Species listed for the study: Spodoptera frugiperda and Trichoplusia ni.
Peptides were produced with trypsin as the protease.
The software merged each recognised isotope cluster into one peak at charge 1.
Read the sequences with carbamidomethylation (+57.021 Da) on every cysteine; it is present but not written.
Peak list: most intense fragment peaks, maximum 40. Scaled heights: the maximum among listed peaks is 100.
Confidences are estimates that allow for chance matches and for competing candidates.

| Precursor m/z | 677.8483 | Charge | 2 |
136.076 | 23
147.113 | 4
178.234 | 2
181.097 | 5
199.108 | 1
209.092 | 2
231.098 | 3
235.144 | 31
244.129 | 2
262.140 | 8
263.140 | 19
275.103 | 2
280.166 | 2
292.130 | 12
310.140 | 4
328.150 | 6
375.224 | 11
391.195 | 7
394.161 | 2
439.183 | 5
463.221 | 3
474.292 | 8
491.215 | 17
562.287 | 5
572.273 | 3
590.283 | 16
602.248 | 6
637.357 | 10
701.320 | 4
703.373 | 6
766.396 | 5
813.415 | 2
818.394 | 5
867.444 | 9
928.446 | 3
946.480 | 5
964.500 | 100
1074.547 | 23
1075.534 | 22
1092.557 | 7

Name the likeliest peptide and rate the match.
VYQPTEYVIDK - 99%

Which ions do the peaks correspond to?
imm. Y 136.076, y1 147.113, int PT-H2O 181.097, int PT 199.108, int TE 231.098, a2 235.144, y2-H2O 244.129, y2 262.140, b2 263.140, int YQ 292.130, int PTE-H2O 310.140, int PTE 328.150, y3 375.224, b3 391.195, int TEY 394.161, y4 474.292, int PTEY 491.215, b5-NH3 572.273, int PTEYV 590.283, y5 637.357, b6-NH3 701.320, y6 766.396, y7 867.444, y8-H2O 946.480, y8 964.500, y9-H2O 1074.547, b9-H2O 1075.534, y9 1092.557

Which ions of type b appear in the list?
b2 and b3.

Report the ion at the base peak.
m/z 964.500 = y8; the last 8 residues (PTEYVIDK), charge 1+.